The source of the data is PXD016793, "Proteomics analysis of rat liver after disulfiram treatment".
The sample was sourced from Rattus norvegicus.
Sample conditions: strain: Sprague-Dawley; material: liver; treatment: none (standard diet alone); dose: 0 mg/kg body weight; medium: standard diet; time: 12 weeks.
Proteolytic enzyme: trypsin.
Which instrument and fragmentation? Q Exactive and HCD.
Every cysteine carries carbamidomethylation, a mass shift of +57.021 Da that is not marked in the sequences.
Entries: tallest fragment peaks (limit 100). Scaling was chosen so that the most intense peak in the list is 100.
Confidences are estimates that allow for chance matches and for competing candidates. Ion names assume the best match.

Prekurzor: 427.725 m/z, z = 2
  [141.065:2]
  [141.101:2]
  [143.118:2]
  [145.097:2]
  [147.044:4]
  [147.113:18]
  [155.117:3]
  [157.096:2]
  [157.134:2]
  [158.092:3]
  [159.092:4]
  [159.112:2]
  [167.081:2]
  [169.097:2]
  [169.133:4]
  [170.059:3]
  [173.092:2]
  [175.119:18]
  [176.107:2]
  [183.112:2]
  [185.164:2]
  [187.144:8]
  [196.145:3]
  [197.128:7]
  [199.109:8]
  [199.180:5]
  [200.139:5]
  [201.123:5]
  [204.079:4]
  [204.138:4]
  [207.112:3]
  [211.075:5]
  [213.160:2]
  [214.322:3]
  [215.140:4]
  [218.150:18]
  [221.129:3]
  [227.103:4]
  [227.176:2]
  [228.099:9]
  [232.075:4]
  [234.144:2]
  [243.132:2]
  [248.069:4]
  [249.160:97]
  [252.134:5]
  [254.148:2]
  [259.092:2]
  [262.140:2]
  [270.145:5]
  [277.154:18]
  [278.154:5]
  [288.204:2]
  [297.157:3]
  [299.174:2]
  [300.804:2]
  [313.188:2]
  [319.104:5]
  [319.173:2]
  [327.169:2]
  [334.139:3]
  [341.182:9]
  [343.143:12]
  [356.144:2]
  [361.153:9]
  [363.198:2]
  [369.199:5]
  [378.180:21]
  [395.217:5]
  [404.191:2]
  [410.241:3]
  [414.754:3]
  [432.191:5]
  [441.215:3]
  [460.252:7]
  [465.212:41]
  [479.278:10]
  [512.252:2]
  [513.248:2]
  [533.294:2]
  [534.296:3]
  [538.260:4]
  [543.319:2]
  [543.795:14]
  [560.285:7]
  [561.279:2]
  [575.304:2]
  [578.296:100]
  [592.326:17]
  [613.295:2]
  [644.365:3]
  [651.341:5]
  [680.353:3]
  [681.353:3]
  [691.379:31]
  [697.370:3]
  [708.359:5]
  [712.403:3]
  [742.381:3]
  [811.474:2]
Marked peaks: 147.113: y1 +K, 218.150: y2 +A, 378.180: y3 +C, 465.212: y4 +S, 578.296: y5 +L, 691.379: y6 +L, 277.154: b2 +YL, 200.139: y2-H2O, 201.123: y2-NH3, 361.153: y3-NH3, 560.285: y5-H2O, 249.160: a2, 199.180: int LL-CO, 204.079: int CA-CO, 227.176: int LL, 232.075: int CA, 248.069: int SC, 319.104: int SCA, 432.191: int LSCA
Sequences that fit:
1) YLLSCAK (99%)
Chemical formula: C38H63N9O11S; Calculated mass: 853.4368 Da; Cleavages seen: 6 of 6; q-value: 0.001; Protein's organism: Rattus norvegicus; Measured neutral mass: 853.435 Da; Residues the ladder does not order: none